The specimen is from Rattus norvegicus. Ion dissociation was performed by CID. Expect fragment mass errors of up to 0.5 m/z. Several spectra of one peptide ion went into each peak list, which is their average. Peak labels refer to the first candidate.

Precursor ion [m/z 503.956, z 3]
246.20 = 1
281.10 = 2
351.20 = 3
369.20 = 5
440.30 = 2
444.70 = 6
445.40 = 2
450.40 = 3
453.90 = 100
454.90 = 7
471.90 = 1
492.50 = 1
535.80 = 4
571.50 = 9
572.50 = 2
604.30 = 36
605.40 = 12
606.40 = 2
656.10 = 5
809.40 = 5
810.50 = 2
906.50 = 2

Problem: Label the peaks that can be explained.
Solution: y3 = 369.20, y4 = 440.30, y8 = 809.40, y9 = 906.50, y9++ = 453.90, y13++ = 656.10, b6 = 604.30, b11++ = 535.80, b12++ = 571.50, y9-H2O++ = 444.70, b6 M+1 = 605.40, y8 M+1 = 810.50

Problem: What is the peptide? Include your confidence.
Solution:
#1 KAPPPIPPGSQAPPR, 99%

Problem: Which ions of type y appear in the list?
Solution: y3, y4, y8, y9 and y13.

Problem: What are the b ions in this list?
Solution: b6, b11 and b12.

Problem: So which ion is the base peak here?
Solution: m/z 453.90 = y9++; the last 9 residues (PPGSQAPPR), charge 2+.